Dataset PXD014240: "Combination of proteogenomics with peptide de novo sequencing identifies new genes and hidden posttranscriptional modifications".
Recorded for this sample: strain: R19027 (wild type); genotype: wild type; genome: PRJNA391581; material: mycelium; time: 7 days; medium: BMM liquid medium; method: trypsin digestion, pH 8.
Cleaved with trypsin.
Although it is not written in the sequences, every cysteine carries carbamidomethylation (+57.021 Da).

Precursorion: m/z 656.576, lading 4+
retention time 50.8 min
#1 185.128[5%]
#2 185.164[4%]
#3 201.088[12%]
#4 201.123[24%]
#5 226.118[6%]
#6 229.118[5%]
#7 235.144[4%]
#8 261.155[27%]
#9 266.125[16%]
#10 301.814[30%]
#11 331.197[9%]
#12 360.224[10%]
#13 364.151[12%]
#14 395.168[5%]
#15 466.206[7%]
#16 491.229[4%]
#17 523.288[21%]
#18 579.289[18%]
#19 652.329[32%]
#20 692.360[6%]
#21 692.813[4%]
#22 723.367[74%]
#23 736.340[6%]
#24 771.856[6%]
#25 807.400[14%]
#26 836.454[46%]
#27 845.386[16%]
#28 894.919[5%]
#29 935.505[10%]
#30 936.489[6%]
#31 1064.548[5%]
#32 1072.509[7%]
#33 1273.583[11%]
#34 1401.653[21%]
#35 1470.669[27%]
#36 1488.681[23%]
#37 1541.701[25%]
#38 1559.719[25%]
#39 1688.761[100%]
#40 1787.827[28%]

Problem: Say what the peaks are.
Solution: y2 +NK = 261.155, y3 +V = 360.224, y4 +Y = 523.288, y5 +E = 652.329, y6 +A = 723.367, y7 +L = 836.454, b2 +HQ = 266.125, b3 +E = 395.168, b4 +A = 466.206, b5 +L = 579.289, b7 +LD = 807.400, b10 +GAH = 1072.509, b12 +NS = 1273.583, b13 +Q = 1401.653, b14 +S = 1488.681, b15 +A = 1559.719, b16 +E = 1688.761, b17 +V = 1787.827, b13-NH3++ = 692.813, b14-H2O = 1470.669, b15-H2O = 1541.701, b15-NH3++ = 771.856, internal-AL = 185.128, internal-EA = 201.088, internal-LD-CO = 201.123, internal-LD = 229.118, internal-AEY = 364.151

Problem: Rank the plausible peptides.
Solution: HQEALLDGAHNSQSAEVLAEYVNK, high, 99%

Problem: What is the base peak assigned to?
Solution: mz=1688.761; ion=b16; description=the first 16 residues (HQEALLDGAHNSQSAE), charge 1+

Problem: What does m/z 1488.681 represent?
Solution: Peak m/z 1488.681 -> b14: the first 14 residues (HQEALLDGAHNSQS), charge 1+.

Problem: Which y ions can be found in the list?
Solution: y2, y3, y4, y5, y6 and y7.